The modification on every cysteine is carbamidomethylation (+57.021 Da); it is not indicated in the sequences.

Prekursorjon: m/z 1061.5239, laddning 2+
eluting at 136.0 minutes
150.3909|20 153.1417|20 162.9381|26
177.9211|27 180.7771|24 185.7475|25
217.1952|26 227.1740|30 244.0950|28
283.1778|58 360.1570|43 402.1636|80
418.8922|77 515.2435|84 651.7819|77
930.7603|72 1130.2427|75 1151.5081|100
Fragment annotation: 1151.5081 is y10 | 402.1636 is b5 | 515.2435 is b6 +I | 244.0950 is internal-GDA | 283.1778 is internal-PGK
Assignment: SGDAAIILMVPGKPMCVESF
Confidence in the match: about even
Could also be: nothing close
Observed mass: 2121.033 Da

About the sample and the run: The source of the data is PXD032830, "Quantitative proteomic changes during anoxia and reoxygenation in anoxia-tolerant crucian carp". Cleaved with trypsin. Source instrument: Q Exactive.